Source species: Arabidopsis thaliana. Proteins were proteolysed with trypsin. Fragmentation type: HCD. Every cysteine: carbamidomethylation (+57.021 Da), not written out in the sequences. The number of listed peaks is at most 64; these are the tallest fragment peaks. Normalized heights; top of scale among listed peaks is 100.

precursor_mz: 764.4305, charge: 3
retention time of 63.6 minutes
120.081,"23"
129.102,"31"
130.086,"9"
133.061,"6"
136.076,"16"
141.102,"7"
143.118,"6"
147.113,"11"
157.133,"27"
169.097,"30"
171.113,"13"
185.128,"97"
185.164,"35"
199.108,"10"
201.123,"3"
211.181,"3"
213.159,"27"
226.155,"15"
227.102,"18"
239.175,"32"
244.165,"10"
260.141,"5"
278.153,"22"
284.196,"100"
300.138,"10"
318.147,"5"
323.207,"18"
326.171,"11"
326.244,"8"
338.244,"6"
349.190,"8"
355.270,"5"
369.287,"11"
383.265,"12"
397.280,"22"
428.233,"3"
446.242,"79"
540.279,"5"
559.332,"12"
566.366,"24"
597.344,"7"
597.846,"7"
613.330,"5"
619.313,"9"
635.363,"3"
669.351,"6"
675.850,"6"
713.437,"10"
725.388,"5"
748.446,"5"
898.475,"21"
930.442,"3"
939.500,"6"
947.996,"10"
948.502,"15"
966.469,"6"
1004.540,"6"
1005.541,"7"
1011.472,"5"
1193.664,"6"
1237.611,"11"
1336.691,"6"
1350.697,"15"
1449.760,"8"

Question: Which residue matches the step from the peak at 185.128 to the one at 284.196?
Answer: The interval measures 99.068 and matches valine (V), residue mass 99.068.

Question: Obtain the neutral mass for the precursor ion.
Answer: From (m/z − 1.00728) × 3 we get 2290.270 Da.

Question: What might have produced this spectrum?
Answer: {"IAVLVGTITDDLRVHEIPAMK": 0.99}

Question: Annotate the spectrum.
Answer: 284.20 b3; 185.13 b2; 446.24 y4; 185.16 int. VL-CO; 129.10 y1-H2O; 169.10 int. PA; 213.16 int. VL; 157.13 a2; 278.15 y2; 397.28 b4; 898.48 y16 2+; 948.50 y17 2+ isotope; 171.11 int. AV; 383.27 int. AVLV; 559.33 y5; 369.29 a4; 147.11 y1; 300.14 int. PAM; 948.00 y17 2+; 130.09 y1-NH3; 349.19 y3; 141.10 int. PA-CO; 597.85 y10 2+ isotope; 597.34 y10 2+; 1004.54 y18 2+; 143.12 int. AV-CO; 260.14 y2-H2O; 428.23 y4-H2O

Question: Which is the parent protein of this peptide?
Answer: Large ribosomal subunit protein eL18y (RPL18B, P42791), residues 78 to 98 (shared; other genes: 4).

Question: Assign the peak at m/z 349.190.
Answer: m/z 349.190 is identified as y3, representing the last 3 residues (AMK), charge 1+.

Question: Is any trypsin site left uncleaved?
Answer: 1, C-terminal to R13.